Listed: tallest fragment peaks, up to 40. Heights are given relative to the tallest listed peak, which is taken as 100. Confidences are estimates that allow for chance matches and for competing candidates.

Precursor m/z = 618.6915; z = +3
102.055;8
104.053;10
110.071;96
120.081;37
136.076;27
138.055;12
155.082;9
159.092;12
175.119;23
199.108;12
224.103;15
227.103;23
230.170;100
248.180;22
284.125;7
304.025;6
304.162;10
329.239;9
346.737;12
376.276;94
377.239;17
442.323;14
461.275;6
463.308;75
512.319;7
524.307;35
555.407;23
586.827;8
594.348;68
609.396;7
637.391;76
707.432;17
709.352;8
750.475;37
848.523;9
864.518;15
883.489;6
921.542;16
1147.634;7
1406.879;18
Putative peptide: (tmt)-FFLINGPEIMSK(tmt) (confidence 0.99)
Formula: C82[13C]8H142N16[15N]2O21S; Monoisotopic mass: 1853.0527 Da; Precursor error: -0.0 ppm; Matched intensity: 66%; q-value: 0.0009; Taxon: Homo sapiens; Neutral mass: 1853.053 Da
Explained peaks:
102.055;8 "immonium E"
104.053;10 "immonium M"
110.071;96 "n/a"
120.081;37 "immonium F"
136.076;27 "n/a"
138.055;12 "n/a"
155.082;9 "internal-GP"
159.092;12 "n/a"
175.119;23 "n/a"
199.108;12 "internal-PE-CO"
224.103;15 "n/a"
227.103;23 "internal-PE"
230.170;100 "whole tag"
248.180;22 "n/a"
284.125;7 "internal-GPE"
304.025;6 "n/a"
304.162;10 "n/a"
329.239;9 "n/a"
346.737;12 "n/a"
376.276;94 "y1"
377.239;17 "b1"
442.323;14 "n/a"
461.275;6 "n/a"
463.308;75 "y2"
512.319;7 "n/a"
524.307;35 "b2"
555.407;23 "n/a"
586.827;8 "n/a"
594.348;68 "y3"
609.396;7 "a3"
637.391;76 "b3"
707.432;17 "y4"
709.352;8 "n/a"
750.475;37 "b4"
848.523;9 "n/a"
864.518;15 "b5"
883.489;6 "n/a"
921.542;16 "b6"
1147.634;7 "b8"
1406.879;18 "n/a"

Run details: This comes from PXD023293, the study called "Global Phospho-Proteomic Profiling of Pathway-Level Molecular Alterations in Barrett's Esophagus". Species sampled: Homo sapiens. Peptides were produced with trypsin as the protease. Instrument for these spectra: Q Exactive HF-X. Charge deconvolution was applied to those fragments whose charge was readable.